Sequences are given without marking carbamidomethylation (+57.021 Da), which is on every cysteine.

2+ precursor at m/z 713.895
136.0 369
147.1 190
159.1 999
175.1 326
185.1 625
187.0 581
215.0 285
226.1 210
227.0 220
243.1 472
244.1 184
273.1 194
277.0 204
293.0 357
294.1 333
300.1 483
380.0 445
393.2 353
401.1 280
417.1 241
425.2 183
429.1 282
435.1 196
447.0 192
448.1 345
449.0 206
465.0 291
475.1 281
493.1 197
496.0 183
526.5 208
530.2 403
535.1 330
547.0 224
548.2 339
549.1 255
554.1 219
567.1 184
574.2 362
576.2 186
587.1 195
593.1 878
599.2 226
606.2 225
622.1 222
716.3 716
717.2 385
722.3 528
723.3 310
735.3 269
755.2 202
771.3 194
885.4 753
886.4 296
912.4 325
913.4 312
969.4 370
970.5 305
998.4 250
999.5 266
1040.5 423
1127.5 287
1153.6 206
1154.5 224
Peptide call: SVIEIYESLVFK (very strong)
Formula: C68H107N13O20; Share of listed intensity explained: 36%; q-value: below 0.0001; From protein: Transaldolase (tal, Q118F4); Measured neutral mass: 1425.775 Da; Stretches of unproven order: S1-V2, S8-L9
Peak identities: [(136.0, "imm. Y"), (147.1, "y1"), (159.1, "a2"), (187.0, "b2"), (277.0, "y2-NH3"), (294.1, "y2"), (300.1, "b3"), (393.2, "y3"), (401.1, "a4"), (429.1, "b4"), (576.2, "y5-NH3"), (593.1, "y5"), (722.3, "y6"), (723.3, "y6 iso1"), (885.4, "y7"), (886.4, "y7 iso1"), (998.4, "y8"), (1127.5, "y9")]

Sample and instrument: Sample species: Trichodesmium erythraeum IMS101. Sample conditions: strain: IMS101. Digestion: trypsin. Analysis was carried out on Orbitrap Fusion. Fragment m/z values are accurate only to about 0.5.